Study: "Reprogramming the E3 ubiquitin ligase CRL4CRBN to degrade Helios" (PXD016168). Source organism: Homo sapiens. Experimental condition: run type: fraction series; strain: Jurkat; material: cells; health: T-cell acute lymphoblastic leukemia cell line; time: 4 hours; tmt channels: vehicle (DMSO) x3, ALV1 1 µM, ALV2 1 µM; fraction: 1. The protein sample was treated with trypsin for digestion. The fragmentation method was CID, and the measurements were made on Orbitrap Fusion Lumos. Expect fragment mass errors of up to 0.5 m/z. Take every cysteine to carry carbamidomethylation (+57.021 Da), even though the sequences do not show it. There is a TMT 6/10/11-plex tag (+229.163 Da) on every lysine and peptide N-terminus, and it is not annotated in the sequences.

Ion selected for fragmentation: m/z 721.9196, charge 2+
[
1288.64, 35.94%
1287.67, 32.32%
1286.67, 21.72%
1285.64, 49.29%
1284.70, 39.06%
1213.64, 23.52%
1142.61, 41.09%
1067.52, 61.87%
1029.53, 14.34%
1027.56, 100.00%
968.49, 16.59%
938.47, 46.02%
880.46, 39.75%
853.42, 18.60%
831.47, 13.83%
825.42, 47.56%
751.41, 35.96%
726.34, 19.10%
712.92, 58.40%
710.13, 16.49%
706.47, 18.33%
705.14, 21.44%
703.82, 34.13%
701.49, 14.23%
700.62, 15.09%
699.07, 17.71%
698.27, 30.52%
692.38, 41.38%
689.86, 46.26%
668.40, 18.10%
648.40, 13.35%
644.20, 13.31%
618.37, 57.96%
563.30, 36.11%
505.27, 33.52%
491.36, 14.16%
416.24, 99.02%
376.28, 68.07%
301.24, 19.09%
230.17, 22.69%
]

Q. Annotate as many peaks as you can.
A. y(1) +K at 376.28, y(2) +E at 505.27, y(3) +L at 618.37, y(5) +YV at 880.46, y(6) +F at 1027.56, y(7) +D at 1142.61, b(1) +A at 301.24, b(2) +D at 416.24, b(3) +F at 563.30, b(4) +Y at 726.34, b(5) +V at 825.42, b(6) +L at 938.47, b(7) +E at 1067.52, p-H2O(2+) at 712.92

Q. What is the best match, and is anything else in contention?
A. ADFYVLEK (prob. 0.99)

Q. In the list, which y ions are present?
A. y1, y2, y3, y5, y6 and y7.